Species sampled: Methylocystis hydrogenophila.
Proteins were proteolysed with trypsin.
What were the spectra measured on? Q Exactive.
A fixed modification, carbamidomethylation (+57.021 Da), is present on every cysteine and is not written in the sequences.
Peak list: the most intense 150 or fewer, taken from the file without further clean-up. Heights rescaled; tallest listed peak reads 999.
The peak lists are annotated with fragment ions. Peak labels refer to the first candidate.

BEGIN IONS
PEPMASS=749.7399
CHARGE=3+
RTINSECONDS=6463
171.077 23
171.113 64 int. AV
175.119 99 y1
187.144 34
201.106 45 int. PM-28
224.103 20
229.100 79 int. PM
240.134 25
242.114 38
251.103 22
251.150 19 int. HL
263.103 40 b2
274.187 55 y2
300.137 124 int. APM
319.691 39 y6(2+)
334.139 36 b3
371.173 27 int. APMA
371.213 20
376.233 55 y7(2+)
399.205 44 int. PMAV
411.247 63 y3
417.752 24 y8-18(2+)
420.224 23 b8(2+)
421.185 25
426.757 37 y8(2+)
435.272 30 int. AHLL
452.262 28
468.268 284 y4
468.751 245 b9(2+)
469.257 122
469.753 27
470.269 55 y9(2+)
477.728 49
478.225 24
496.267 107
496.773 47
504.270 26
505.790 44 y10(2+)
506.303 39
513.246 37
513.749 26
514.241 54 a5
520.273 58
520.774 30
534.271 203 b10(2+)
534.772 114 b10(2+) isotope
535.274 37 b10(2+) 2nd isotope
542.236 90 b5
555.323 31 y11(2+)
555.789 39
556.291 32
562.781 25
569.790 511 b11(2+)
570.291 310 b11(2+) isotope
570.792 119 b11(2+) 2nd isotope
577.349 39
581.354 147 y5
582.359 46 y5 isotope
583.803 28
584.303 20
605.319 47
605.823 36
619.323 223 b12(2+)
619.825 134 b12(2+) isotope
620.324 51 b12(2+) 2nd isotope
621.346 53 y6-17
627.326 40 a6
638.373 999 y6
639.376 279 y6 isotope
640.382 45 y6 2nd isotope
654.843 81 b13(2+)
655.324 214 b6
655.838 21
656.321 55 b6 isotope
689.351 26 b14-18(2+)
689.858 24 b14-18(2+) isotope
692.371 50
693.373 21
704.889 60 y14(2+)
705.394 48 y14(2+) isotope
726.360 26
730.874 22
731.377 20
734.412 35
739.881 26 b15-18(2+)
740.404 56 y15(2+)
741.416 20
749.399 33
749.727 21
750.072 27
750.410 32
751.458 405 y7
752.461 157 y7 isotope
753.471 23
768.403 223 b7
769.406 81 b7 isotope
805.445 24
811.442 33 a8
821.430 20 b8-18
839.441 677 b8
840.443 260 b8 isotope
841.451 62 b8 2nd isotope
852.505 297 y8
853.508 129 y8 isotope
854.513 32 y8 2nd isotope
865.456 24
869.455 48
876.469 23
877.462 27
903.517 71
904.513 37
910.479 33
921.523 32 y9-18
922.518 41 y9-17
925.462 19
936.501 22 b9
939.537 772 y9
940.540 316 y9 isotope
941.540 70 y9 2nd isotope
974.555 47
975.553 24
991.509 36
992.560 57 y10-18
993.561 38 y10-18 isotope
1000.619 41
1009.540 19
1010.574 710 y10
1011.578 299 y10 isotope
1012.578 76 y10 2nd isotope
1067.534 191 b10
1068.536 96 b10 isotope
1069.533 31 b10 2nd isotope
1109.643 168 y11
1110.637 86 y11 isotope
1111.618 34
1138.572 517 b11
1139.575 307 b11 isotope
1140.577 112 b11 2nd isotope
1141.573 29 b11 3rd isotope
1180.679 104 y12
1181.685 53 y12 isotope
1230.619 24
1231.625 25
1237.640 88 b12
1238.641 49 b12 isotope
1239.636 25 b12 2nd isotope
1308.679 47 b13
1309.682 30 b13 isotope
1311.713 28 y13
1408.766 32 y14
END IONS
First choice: FDAAHLLAPMAVASTLGLGHVR, 99%
Molecular formula: C101H163N29O27S; Matched intensity: 86%; Observed mass: 2246.198 Da; Order not shown by the fragments: F1-D2, A4-H5